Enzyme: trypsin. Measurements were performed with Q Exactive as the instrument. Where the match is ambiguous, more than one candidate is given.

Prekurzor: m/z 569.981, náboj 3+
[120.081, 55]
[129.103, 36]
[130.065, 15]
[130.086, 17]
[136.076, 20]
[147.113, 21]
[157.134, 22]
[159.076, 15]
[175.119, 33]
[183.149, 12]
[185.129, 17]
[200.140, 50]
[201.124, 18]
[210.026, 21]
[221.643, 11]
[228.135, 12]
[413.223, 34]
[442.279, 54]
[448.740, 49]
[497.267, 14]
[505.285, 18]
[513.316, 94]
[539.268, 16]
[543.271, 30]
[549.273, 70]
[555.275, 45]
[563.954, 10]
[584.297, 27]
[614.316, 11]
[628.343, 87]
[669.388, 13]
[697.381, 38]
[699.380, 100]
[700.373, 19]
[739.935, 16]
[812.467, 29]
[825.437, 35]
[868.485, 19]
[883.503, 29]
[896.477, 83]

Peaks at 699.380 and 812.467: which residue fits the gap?
They sit 113.087 apart, and that matches leucine or isoleucine (L/I) (residue mass 113.084).

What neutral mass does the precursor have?
Using (m/z − 1.00728) × 3, the mass is 1706.921 Da.

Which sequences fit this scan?
RPGWSLQALADAPLGR, probability 0.99

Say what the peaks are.
* 175.119 = y1 +R
* 442.279 = y4 +PLG
* 221.643 = y4++
* 513.316 = y5 +A
* 628.343 = y6 +D
* 699.380 = y7 +A
* 812.467 = y8 +L
* 883.503 = y9 +A
* 497.267 = b4
* 584.297 = b5 +S
* 697.381 = b6 +L
* 825.437 = b7 +Q
* 413.223 = b7++
* 896.477 = b8 +A
* 448.740 = b8++
* 505.285 = b9++ +L
* 669.388 = a6
* 868.485 = a8
* 157.134 = internal AL-CO
* 185.129 = internal AL
* 201.124 = internal SL